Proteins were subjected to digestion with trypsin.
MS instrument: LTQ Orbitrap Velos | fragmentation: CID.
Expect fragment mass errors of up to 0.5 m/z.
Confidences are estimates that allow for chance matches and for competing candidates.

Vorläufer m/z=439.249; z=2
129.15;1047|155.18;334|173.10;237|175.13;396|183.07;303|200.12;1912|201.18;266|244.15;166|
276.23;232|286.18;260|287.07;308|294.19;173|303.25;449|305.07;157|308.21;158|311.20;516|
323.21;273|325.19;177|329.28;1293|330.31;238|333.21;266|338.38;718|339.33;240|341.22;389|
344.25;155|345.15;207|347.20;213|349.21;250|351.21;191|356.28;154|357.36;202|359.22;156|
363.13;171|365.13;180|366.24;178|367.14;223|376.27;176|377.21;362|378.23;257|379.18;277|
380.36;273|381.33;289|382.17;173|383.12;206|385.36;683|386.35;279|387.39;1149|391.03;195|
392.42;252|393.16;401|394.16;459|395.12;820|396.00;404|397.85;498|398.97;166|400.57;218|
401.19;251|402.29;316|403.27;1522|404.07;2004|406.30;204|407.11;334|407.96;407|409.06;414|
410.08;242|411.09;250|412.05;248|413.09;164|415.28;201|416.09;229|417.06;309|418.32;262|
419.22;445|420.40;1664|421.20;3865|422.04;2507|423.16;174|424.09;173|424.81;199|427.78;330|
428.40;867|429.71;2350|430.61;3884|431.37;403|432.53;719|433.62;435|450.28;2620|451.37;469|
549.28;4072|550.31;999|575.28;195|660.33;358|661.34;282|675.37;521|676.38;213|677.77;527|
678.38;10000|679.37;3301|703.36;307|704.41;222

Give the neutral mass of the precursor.
Evaluating 2 × (m/z − 1.00728) gives 876.483 Da.

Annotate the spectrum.
| m/z | ion |
|---|---|
| 175.13 | y1 |
| 303.25 | y2 |
| 450.28 | y3 |
| 549.28 | y4 |
| 678.38 | y5 |
| 404.07 | y6++ |
| 200.12 | b2 |
| 329.28 | b3 |
| 428.40 | b4 |
| 703.36 | b6 |
| 660.33 | y5-H2O |
| 183.07 | b2-NH3 |
| 311.20 | b3-H2O |
| 430.61 | precursor-H2O++ |
| 451.37 | y3 iso1 |
| 550.31 | y4 iso1 |
| 679.37 | y5 iso1 |

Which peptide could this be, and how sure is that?
- AKEVFQR - 0.99

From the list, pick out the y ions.
y1, y2, y3, y4, y5 and y6.

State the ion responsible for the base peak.
The peak at m/z 678.38 is y5: the last 5 residues (EVFQR), charge 1+.